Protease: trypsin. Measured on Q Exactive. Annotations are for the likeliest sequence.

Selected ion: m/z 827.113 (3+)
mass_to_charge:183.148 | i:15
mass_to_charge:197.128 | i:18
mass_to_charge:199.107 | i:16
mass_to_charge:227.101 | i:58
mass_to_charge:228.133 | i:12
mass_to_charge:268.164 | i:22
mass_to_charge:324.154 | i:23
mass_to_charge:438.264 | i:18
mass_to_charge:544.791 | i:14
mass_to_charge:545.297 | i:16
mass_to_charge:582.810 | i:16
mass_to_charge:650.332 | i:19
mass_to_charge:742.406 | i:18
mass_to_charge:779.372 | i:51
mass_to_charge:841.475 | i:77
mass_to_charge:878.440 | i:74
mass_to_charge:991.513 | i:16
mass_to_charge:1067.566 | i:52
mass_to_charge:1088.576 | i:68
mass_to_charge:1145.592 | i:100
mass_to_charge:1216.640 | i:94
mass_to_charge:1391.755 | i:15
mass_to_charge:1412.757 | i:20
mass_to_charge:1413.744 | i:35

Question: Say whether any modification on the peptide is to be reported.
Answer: No, there is none to report.

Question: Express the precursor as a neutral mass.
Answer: 2478.317 Da, i.e. (m/z − 1.00728) × 3.

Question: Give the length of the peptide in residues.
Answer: Residues: 23.

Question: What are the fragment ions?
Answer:
ion	m/z
internal VP	197.13
internal PE-CO	199.11
internal PE	227.10
b2	228.13
internal PVA	268.16
internal PEP	324.15
y10(2+)	544.79
y5-H2O	545.30
b10(2+)	582.81
y6	650.33
b6	742.41
y7	779.37
b7	841.48
y8	878.44
y9	991.51
b9	1067.57
y10	1088.58
y11	1145.59
y12	1216.64
b13	1391.76
y14	1412.76

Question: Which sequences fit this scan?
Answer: LNKKEEVPEPVAGPIVESSVTEK
P(correct): 99%

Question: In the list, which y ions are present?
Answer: y6, y7, y8, y9, y10, y11, y12 and y14.

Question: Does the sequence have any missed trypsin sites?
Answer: 2 (after K3 and K4).